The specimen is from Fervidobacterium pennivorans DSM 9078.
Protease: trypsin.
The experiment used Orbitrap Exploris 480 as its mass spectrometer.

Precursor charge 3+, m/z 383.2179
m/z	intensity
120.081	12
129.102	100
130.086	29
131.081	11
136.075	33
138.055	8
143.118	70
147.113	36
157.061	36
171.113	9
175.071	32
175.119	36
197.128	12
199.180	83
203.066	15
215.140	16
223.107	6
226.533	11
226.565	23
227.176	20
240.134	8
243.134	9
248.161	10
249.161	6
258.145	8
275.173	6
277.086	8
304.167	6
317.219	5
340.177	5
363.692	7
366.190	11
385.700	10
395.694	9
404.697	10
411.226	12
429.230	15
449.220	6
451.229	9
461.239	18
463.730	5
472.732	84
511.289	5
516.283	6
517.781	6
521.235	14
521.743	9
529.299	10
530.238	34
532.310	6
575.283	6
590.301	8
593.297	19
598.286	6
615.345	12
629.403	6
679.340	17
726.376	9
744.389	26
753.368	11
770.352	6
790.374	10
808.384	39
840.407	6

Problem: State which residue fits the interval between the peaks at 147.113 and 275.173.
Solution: The gap is 128.060, which matches glutamine (Q), residue mass 128.059.

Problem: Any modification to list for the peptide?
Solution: Yes; oxidation on M5.

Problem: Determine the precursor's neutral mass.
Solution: 1146.632 Da = 3 × (m/z − 1.00728).

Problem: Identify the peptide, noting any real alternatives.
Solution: ILIEM[+15.9949]EKQK 0.99

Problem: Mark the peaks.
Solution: y1-H2O (129.102), a2 (199.180), y6 (808.384), y1 (147.113), y1-NH3 (130.086), y6-CH4SO (744.389), b2 (227.176), y7 2+ (461.239), y5 (679.340), y5-CH4SO (615.345), y6 2+ (404.697), y6-H2O (790.374), y6-H2O 2+ (395.694), y2-NH3 (258.145), y8 2+ (517.781), y4 (532.310), y2 (275.173), y5 2+ (340.177)